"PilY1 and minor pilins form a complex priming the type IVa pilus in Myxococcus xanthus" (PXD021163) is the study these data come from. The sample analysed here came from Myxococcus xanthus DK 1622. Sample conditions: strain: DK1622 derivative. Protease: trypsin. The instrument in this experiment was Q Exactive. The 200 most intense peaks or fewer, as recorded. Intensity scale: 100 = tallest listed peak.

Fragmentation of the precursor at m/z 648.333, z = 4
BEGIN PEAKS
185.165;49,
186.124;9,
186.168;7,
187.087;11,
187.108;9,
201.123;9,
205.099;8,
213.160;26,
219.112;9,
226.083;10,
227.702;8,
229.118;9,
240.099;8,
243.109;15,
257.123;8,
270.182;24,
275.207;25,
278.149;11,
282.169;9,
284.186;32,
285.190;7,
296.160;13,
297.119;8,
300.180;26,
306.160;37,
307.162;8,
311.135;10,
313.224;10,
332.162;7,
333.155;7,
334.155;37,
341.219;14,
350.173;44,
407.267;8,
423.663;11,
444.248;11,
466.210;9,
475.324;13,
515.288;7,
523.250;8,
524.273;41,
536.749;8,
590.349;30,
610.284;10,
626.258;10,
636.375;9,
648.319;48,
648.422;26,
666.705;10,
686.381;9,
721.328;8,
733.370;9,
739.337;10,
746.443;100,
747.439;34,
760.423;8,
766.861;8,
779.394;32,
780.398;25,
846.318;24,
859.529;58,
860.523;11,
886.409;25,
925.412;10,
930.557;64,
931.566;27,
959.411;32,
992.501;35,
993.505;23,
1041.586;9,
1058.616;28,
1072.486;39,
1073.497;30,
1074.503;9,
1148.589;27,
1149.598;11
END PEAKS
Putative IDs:
  FWEMHDLLFANQQALGVDSLKK (99%)
Chemical formula: C119H180N30O33S
Calculated monoisotopic mass: 2589.3050 Da
From protein: Lipoprotein (MXAN_4966, Q1D2K1)
Protein positions: 268-289
Organism: Myxococcus xanthus
Observed mass: 2589.303 Da
Order not fixed by the main ion series: F1-W2, E3-D6, A10-Q12, G16-V17, S19-L20
Identified fragments: 275.21 [y2], 475.32 [y4], 590.35 [y5], 746.44 [y7], 859.53 [y8], 930.56 [y9], 1058.62 [y10], 686.38 [y13(2+)], 334.16 [b2], 846.32 [b6], 423.66 [b6(2+)], 959.41 [b7], 1072.49 [b8], 536.75 [b8(2+)], 610.28 [b9(2+)], 766.86 [b12(2+)], 1041.59 [y10-17], 306.16 [a2], 201.12 [SL internal], 219.11 [FA internal], 229.12 [DL internal], 243.11 [NQ internal], 257.12 [QQ internal], 270.18 [LGV internal], 333.16 [FAN internal], 341.22 [ALGV internal], 307.16 [a2 M+1], 931.57 [y9 M+1], 1073.50 [b8 M+1], 1074.50 [b8 M+2]